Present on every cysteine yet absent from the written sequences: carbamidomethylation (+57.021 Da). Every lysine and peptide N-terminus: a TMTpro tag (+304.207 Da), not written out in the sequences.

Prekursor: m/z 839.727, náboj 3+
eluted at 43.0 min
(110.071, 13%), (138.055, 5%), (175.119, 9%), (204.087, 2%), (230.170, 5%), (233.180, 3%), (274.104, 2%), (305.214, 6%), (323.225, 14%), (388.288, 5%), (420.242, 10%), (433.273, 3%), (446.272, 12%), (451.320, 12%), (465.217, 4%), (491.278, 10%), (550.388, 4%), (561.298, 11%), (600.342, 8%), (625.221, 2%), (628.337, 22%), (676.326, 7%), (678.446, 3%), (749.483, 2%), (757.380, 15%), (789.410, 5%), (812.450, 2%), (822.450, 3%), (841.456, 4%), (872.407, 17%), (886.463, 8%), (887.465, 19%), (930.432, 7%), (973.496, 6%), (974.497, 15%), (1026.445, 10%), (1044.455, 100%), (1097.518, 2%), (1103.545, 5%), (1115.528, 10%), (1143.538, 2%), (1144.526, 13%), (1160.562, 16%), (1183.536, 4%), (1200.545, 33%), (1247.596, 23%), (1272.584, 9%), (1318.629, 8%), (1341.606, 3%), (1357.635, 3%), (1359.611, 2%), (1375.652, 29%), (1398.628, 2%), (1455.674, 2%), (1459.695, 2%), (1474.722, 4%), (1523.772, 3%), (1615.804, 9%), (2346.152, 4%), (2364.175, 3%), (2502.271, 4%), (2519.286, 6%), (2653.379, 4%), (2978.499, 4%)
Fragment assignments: 110.07 -> immonium H, 175.12 -> y1, 274.10 -> int SGE, 305.21 -> intact tag, 420.24 -> b1, 446.27 -> y4, 465.22 -> b6^2, 491.28 -> b2, 561.30 -> y5, 600.34 -> a3, 628.34 -> b3, 676.33 -> y6, 757.38 -> b4, 789.41 -> y7, 872.41 -> b5, 886.46 -> y8, 973.50 -> y9, 1026.45 -> b7-18, 1044.46 -> b7, 1200.55 -> b9, 1357.64 -> y14-17
Top hit: DAHEN[Deamidated]GDVGASGESPLDDTAVR, probability 0.99
Molecular formula: C96[13C]7H162N28[15N]2O43
Intensity explained: 52%
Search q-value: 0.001
Protein's organism: Rattus norvegicus
Order taken from the database: V8-G9, A10-E13, T19-V21

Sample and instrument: Sample source (organism): Rattus norvegicus. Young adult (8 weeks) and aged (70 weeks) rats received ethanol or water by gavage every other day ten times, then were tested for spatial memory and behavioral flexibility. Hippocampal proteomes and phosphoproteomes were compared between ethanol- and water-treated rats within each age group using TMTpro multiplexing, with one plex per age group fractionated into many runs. Experimental condition: material: hippocampus; time: young adult (8 weeks old at start); tmt mix: ethanol gavage and water gavage rats; fraction: 20. enzyme=trypsin. Run on Q Exactive HF.